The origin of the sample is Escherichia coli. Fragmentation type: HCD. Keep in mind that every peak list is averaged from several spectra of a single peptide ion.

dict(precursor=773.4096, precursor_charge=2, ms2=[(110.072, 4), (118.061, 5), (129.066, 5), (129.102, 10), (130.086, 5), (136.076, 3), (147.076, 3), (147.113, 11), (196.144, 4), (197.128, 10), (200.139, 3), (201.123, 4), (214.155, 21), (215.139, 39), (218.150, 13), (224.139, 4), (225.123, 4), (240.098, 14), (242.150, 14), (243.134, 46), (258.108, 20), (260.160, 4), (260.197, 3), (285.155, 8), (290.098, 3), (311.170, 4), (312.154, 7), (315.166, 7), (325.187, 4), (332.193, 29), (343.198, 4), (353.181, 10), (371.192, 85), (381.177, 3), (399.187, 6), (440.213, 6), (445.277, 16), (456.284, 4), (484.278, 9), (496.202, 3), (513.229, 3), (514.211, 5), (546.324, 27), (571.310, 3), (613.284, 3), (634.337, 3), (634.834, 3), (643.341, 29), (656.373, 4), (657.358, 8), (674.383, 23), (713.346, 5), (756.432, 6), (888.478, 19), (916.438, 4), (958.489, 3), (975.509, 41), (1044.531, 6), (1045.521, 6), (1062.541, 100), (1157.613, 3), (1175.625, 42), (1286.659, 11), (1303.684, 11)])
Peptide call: ID[+14.0157]QLSSDVQTLNAK
Posterior probability: 99%
Monoisotopic mass: 1544.8046 Da; Intensity explained: 84%; Backbone bonds with an ion: 11 of 13; Protein match: Major outer membrane lipoprotein Lpp (lpp, P69776); Location: 27-40; Species: Escherichia coli; Order not fixed by the main ion series: I1-D2, D7-V8
Assigned peaks: 129.102: y1-H2O, 130.086: y1-NH3, 147.113: y1, 200.139: y2-H2O, 201.123: y2-NH3, 214.155: internal QL-CO, 215.139: a2, 218.150: y2, 225.123: b2-H2O, 242.150: internal QL, 243.134: b2, 258.108: internal D[+14.0157]Q, 290.098: internal SSD, 315.166: y3-NH3, 332.193: y3, 343.198: a3, 353.181: b3-H2O, 371.192: b3, 445.277: y4, 456.284: a4, 484.278: b4, 546.324: y5, 571.310: b5, 643.341: y12-H2O++, 656.373: y6-H2O, 657.358: y6-NH3, 674.383: y6, 888.478: y8, 958.489: y9-NH3, 975.509: y9, 1044.531: y10-H2O, 1045.521: y10-NH3, 1062.541: y10, 1157.613: y11-H2O, 1175.625: y11, 1286.659: y12-NH3, 1303.684: y12